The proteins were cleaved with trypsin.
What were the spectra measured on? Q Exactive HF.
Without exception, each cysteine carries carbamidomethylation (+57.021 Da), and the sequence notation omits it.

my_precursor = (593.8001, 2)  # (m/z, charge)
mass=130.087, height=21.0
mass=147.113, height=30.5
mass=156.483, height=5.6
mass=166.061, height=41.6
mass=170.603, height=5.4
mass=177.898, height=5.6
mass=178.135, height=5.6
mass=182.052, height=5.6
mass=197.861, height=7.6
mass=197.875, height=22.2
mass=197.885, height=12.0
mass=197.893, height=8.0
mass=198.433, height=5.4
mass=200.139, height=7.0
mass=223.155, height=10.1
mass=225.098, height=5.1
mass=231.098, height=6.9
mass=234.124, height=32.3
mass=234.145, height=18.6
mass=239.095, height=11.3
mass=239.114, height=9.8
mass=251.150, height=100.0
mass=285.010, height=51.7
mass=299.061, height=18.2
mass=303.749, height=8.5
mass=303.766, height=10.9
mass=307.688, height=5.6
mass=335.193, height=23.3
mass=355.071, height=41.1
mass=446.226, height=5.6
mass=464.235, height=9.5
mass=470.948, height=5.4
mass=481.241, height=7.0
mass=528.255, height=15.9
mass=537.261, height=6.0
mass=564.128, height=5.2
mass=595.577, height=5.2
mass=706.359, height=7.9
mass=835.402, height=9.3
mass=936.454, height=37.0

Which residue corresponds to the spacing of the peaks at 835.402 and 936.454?
The gap equals 101.052 and corresponds to threonine (T), which has a residue mass of 101.048.

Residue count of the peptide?
The peptide is 10 residues long.

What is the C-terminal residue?
Lysine, written K.

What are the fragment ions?
147.113 (y(1)), 234.145 (y(2)), 335.193 (y(3)), 464.235 (y(4)), 706.359 (y(6)), 835.402 (y(7)), 936.454 (y(8)), 537.261 (y(9)^2), 251.150 (b(2)), 481.241 (b(4)), 130.087 (y(1)-NH3), 446.226 (y(4)-H2O), 528.255 (y(9)-H2O^2), 223.155 (a(2)), 231.098 (internal TE), 239.114 (internal HT)

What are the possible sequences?
LHTELEETSK - 0.99

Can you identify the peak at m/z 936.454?
The peak at m/z 936.454 is the ion y(8), which here means the last 8 residues (TELEETSK), charge 1+.

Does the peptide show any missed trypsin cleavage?
Missed sites: 0.

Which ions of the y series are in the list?
y1, y2, y3, y4, y6, y7, y8 and y9.